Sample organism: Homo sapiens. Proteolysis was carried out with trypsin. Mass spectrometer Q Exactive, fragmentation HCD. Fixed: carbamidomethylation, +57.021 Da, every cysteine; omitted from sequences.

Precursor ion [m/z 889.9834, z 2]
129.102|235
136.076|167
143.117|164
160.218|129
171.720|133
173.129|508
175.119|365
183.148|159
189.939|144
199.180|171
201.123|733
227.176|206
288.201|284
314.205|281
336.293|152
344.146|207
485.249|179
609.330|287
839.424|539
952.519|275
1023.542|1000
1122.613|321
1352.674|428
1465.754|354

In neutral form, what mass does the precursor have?
Take the m/z, subtract 1.00728, multiply what remains by 2, and you get 1777.952 Da.

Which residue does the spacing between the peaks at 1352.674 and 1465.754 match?
The gap comes to 113.080. The residue that fits is leucine or isoleucine (L/I), residue mass 113.084.

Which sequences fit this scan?
SLILDDVAITELSFSR
Chance of being right: 99%
Other contenders: n/a

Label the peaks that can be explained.
173.129: a2, 175.119: y1, 199.180: int. LI-CO, 201.123: b2, 227.176: int. LI, 314.205: b3, 344.146: int. LDD, 609.330: y5, 839.424: y7, 952.519: y8, 1023.542: y9, 1122.613: y10, 1352.674: y12, 1465.754: y13

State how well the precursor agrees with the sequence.
Against the calculated m/z of 889.9804, the error is +3.4 ppm.

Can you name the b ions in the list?
b2 and b3.

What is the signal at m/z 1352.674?
m/z 1352.674 corresponds to y12, i.e. the last 12 residues (DDVAITELSFSR), charge 1+.

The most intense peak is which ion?
Peak at m/z 1023.542, assigned y9: the last 9 residues (AITELSFSR), charge 1+.